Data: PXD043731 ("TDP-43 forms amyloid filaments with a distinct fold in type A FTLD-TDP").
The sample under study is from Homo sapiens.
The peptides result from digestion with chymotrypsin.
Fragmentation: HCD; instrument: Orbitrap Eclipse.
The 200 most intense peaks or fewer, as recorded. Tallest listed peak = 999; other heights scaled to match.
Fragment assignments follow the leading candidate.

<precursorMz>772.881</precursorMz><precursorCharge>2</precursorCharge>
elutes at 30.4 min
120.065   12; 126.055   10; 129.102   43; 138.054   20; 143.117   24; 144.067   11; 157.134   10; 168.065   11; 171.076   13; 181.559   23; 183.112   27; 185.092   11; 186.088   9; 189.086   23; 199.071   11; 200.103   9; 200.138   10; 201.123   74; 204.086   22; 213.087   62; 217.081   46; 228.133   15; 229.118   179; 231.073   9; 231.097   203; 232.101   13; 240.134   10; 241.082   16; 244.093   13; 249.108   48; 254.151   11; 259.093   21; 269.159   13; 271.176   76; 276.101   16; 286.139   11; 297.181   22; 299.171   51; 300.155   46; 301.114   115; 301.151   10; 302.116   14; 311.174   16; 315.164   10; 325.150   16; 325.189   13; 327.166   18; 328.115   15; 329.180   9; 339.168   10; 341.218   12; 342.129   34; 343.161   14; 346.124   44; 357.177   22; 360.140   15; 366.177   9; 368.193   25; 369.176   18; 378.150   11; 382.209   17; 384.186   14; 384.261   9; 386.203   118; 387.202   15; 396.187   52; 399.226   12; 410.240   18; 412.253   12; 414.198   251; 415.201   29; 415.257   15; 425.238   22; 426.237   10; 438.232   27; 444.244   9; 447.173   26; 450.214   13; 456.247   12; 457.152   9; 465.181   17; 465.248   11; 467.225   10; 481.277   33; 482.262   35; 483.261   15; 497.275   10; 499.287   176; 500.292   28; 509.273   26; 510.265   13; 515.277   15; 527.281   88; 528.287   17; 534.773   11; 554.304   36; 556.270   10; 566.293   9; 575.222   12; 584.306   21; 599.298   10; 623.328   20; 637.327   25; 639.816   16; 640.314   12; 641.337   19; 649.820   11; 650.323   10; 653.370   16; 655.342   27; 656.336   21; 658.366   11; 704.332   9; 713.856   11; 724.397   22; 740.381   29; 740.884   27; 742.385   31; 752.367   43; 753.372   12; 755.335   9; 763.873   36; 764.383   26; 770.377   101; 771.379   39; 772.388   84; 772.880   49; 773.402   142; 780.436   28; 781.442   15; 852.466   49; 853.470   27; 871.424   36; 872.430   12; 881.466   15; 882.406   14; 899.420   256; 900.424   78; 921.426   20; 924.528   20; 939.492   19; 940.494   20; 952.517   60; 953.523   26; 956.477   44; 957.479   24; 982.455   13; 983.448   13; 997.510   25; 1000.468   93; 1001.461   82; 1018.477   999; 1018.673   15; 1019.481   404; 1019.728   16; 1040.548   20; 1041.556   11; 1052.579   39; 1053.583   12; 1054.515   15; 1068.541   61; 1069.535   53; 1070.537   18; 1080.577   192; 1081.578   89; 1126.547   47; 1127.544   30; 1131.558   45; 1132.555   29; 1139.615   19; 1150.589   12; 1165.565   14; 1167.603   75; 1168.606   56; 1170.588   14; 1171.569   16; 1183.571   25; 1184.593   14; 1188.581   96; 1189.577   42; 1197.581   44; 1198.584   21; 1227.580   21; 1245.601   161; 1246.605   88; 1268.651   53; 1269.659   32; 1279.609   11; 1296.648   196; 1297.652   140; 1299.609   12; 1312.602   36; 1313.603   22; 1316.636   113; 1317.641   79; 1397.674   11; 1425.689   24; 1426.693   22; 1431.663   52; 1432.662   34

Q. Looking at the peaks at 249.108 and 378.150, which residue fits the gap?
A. Gap 129.042: glutamate (E), residue mass 129.043.

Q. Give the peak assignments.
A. 1018.477 [y(9)], 1019.481 [y(9) isotope], 414.198 [b(5)], 231.097 [y(2)-H2O], 1296.648 [b(13)], 1080.577 [b(11)], 229.118 [b(2)], 499.287 [a(6)], 1245.601 [y(12)], 1297.652 [b(13) isotope], 386.203 [a(5)], 301.114 [int DAGG], 1316.636 [y(13)], 1188.581 [y(11)], 1000.468 [y(9)-H2O], 1081.578 [b(11) isotope], 527.281 [b(6)], 1246.605 [y(12) isotope], 1317.641 [y(13) isotope], 1167.603 [b(12)], 201.123 [a(2)], 952.517 [b(10)], 1168.606 [b(12) isotope], 1268.651 [a(13)], 396.187 [b(5)-H2O], 1431.663 [y(14)], 299.171 [int AGGI], 772.880 [prec^2+], 249.108 [y(2)], 300.155 [b(3)], 217.081 [int SE], 1131.558 [y(10)], 346.124 [int SEE], 1189.577 [y(11) isotope], 1052.579 [a(11)], 554.304 [int PRTAQ], 763.873 [prec-H2O^2+], 1432.662 [y(14) isotope], 1269.659 [a(13) isotope], 415.201 [b(5) isotope], 1132.555 [y(10) isotope], 780.436 [b(8)], 500.292 [a(6) isotope], 509.273 [b(6)-H2O], 447.173 [y(4)-H2O], 953.523 [b(10) isotope], 1425.689 [b(14)], 189.086 [int SE-CO], 1426.693 [b(14) isotope], 357.177 [b(4)], 1227.580 [y(12)-H2O], 259.093 [int EE], 584.306 [b(12)^2+], 921.426 [y(8)], 924.528 [a(10)], 1139.615 [a(12)], 641.337 [int PRTAQS], 465.181 [y(4)], 382.209 [b(8)-NH3^2+], 528.287 [b(6) isotope], 639.816 [b(13)-H2O^2+], 1171.569 [y(11)-NH3], 241.082 [int EE-H2O], 781.442 [b(8) isotope], 360.140 [y(3)-H2O], 328.115 [int SEE-H2O], 228.133 [int GGI], 302.116 [int DAGG isotope], 244.093 [int DAG], 325.189 [int GGIP], 232.101 [y(2)-H2O isotope], 640.314 [b(13)-H2O^2+ isotope], 1053.583 [a(11) isotope], 120.065 [y(1)], 575.222 [y(5)-H2O], 1299.609 [y(13)-NH3], 1150.589 [b(12)-NH3], 199.071 [int SE-H2O], 378.150 [y(3)], 1279.609 [b(13)-NH3], 649.820 [y(13)-H2O^2+], 339.168 [b(4)-H2O], 650.323 [y(13)-H2O^2+ isotope], 301.151 [int TAQ], 200.103 [int AQ], 329.180 [a(4)], 186.088 [int AGG]

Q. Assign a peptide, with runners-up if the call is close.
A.
1) LDAGGIPRTAQSEET 99%

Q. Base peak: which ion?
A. Peak at m/z 1018.477, assigned y(9): the last 9 residues (PRTAQSEET), charge 1+.

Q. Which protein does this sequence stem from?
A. Calcium/calmodulin-dependent protein kinase type II subunit alpha (CAMK2A, Q9UQM7), residues 438 to 452.